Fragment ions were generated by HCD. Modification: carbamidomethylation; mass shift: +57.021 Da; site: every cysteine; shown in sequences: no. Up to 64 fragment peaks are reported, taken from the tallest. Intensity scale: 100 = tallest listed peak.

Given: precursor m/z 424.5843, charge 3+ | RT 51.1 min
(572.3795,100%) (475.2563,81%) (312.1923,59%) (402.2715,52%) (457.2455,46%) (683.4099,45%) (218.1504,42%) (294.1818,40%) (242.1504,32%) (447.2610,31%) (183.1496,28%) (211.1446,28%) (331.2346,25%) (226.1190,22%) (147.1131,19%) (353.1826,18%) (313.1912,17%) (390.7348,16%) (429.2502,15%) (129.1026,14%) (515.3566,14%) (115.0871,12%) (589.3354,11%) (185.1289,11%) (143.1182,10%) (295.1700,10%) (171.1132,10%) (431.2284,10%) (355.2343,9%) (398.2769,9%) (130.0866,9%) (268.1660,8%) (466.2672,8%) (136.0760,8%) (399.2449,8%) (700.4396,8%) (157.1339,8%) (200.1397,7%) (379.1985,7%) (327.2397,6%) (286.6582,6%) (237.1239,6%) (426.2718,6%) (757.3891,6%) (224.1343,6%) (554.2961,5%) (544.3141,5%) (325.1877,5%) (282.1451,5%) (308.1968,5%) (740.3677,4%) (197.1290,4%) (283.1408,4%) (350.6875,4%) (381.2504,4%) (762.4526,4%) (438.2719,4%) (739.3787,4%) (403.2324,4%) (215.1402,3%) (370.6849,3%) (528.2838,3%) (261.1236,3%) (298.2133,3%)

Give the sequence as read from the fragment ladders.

Charge 3+ and m/z 424.5843 put the neutral mass of the precursor at 1270.731 Da.

For the y series, read from the C-terminus and start from water plus a proton (19.018):
y1 147.1131: +128.0953 = K
y2 218.1504: +71.0373 = A
y3 331.2346: +113.0842 = L/I
y4 402.2715: +71.0369 = A
y5 515.3566: +113.0851 = L/I
y6 572.3795: +57.0229 = G
y7 700.4396: +128.0601 = Q
The gap from the last y ion to the whole peptide (MH+) is 571.30, which corresponds to a gap, left open

b series, reading in from the N-terminus, initial value a proton (1.007):
b2 211.1446: +210.1373 = a mass that would fit L/I + P
b3 312.1923: +101.0477 = T
b4 475.2563: +163.0640 = Y
b(n) 757.3891: +282.1328 = a gap, left open

Between the cleavages of b 475.2563 and y 700.4396, by the precursor mass: 97.05 = P

These singly charged ions give only part of the sequence: {210.1373}TYPQGLALAK. Read L as L or I.

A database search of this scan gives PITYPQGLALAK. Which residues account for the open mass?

210.1373 Da is PI, whose residues add up to 210.137.
Calculated mass 1270.729 Da; observed 1270.731 Da.

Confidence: 99%
Peak labels:
129.1026  y(1)-H2O
130.0866  y(1)-NH3
136.0760  immonium Y
143.1182  internal-GL-CO
147.1131  y(1)
157.1339  internal-LA-CO
171.1132  internal-GL
183.1496  a(2)
185.1289  internal-LA
197.1290  internal-IT-H2O
200.1397  y(2)-H2O
211.1446  b(2)
215.1402  internal-IT
218.1504  y(2)
226.1190  internal-PQ
242.1504  internal-GLA
261.1236  internal-YP
283.1408  internal-PQG
294.1818  b(3)-H2O
298.2133  internal-LAL
312.1923  b(3)
331.2346  y(3)
355.2343  internal-GLAL
390.7348  y(8)-NH3²⁺
399.2449  y(8)²⁺
402.2715  y(4)
447.2610  a(4)
457.2455  b(4)-H2O
475.2563  b(4)
515.3566  y(5)
554.2961  b(5)-H2O
572.3795  y(6)
683.4099  y(7)-NH3
700.4396  y(7)
739.3787  b(7)-H2O
740.3677  b(7)-NH3
757.3891  b(7)